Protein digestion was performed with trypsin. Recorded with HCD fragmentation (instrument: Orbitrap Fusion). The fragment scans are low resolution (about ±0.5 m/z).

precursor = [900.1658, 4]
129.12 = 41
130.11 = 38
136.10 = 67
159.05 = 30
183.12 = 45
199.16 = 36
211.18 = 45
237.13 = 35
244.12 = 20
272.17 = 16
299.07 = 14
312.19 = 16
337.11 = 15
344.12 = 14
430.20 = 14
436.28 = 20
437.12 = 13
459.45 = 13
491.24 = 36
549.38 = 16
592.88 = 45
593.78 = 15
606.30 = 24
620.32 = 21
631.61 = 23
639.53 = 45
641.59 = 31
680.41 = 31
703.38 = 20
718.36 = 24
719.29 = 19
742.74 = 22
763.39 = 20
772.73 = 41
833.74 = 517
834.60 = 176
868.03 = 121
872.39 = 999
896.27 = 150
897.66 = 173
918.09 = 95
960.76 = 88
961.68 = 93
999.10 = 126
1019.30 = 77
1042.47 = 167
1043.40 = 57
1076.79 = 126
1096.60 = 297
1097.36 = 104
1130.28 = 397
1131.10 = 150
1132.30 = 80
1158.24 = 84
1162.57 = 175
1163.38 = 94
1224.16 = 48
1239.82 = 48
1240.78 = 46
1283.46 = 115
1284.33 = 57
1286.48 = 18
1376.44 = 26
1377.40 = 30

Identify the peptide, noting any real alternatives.
IPTYEDQWSYYDDKQPYQPRPFENQHPR, almost certain

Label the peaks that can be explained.
136.10  imm. Y
159.05  imm. W
183.12  a2
211.18  b2
272.17  y2
312.19  b3
639.53  y10^2
641.59  y15^3
718.36  y17^3
833.74  y13^2
897.66  y14^2
918.09  y21^3
960.76  y22^3
961.68  y15^2
999.10  y23^3
1019.30  y16^2
1076.79  y17^2
1096.60  y25^3 or b17^2
1130.28  y26^3
1158.24  y18^2
1162.57  y9-H2O or y27^3
1239.82  y19^2
1283.46  b10 or y20^2
1376.44  y21^2

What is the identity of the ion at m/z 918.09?
The ion observed at m/z 918.09 is y21^3. It represents the last 21 residues (WSYYDDKQPYQPRPFENQHPR), charge 3+.

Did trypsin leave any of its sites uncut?
1 skipped, after K14.